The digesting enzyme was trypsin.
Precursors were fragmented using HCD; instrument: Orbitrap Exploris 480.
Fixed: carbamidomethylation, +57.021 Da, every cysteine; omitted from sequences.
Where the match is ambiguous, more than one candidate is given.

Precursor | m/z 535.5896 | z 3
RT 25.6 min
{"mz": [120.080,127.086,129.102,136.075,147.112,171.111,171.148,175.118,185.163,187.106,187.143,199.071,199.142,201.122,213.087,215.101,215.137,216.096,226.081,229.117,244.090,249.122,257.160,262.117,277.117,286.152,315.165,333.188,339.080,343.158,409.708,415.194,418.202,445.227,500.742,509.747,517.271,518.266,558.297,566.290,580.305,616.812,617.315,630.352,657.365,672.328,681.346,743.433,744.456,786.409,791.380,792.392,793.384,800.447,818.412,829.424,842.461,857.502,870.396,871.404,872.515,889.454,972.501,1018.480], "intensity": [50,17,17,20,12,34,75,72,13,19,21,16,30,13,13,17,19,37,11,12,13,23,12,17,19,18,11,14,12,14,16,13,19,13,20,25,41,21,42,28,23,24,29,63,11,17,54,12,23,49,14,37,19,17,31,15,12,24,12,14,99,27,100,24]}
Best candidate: NEETLQ[+0.9840]AHTYLER (high)
Error: -0.5 ppm
Cleavages seen: 9 of 12
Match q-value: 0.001
Observed mass: 1603.747 Da
Fragment matches: Y immonium 136.08, y1 175.12, a2 216.10, b2-H2O 226.08, b2 244.09, y2-H2O 286.15, y6^2 409.71, y7^2 445.23, y8-H2O^2 500.74, y8^2 509.75, y9^2 566.29, y4 580.31, y10^2 616.81, y10^2 iso1 617.32, y11-H2O^2 672.33, y5 681.35, y6 818.41, y7 889.45, y8 1018.48